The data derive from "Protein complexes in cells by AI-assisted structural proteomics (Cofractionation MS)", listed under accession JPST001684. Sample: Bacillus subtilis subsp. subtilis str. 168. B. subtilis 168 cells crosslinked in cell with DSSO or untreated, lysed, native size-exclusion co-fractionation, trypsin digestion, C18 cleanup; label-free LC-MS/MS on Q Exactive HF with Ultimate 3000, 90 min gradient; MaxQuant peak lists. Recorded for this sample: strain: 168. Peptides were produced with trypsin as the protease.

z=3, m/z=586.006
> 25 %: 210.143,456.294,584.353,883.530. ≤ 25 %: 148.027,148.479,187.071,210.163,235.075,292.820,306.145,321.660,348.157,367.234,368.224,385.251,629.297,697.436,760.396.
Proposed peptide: EGLLSM[Oxidation]LLSVLQAPVR[Methyl] (weak, 40%)
Observed mass: 1754.996 Da
What each peak is:
y5: 584.35
y4: 456.29
y8: 883.53
y6: 697.44
y3: 385.25
b6-H2O: 629.30
b2: 187.07
b7: 760.40
internal LSM[Oxidation]: 348.16
y3-NH3: 368.22
internal SM[Oxidation]: 235.08